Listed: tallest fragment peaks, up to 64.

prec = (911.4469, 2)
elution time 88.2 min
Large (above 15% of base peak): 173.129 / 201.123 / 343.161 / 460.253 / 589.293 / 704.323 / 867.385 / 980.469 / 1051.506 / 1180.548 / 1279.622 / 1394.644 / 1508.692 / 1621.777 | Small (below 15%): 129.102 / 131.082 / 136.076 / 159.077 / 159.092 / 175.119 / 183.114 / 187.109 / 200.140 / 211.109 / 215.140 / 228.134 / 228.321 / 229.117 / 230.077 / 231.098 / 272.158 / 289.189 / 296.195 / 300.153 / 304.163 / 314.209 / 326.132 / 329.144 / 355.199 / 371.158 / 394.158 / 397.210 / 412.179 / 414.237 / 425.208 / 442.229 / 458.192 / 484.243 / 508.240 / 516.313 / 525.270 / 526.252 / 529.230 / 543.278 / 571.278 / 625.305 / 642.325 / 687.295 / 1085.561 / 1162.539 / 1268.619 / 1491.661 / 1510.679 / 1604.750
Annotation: 1180.548 -> y10; 1051.506 -> y9; 867.385 -> y7; 173.129 -> a2; 201.123 -> b2; 1508.692 -> y13; 980.469 -> y8; 1279.622 -> y11; 1394.644 -> y12; 589.293 -> y5; 343.161 -> int LND; 1621.777 -> y14; 704.323 -> y6; 460.253 -> y4; 175.119 -> y1; 1162.539 -> y10-H2O; 228.134 -> int LN; 543.278 -> b5; 314.209 -> b3; 526.252 -> y9^2; 136.076 -> imm(Y); 571.278 -> y5-H2O; 230.077 -> int ND; 442.229 -> int VLND; 525.270 -> b5-H2O; 329.144 -> int NDV; 1491.661 -> y13-NH3; 304.163 -> y2; 1604.750 -> y14-NH3; 300.153 -> int VEA; 183.114 -> b2-H2O; 200.140 -> int LN-CO; 687.295 -> y6-NH3; 296.195 -> b3-H2O; 229.117 -> int VE; 211.109 -> int VE-H2O
Candidates: {"TVLNDVEALYDEGVER": 0.99}
Modifications: none; Elemental formula: C78H124N20O30; Calculated mass: 1820.8792 Da; Precursor error: +0.0 ppm; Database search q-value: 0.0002; Protein's organism: Kingella kingae; Observed mass: 1820.879 Da; Stretches of unproven order: T1-V2, G13-V14

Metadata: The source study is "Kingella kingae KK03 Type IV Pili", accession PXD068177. Derived from Kingella kingae PYKK081. Sample details: strain: KK03; genotype: wild type; material: purified type IV pili; medium: chocolate agar. Proteolytic enzyme: trypsin. Instrument | Orbitrap Exploris 480.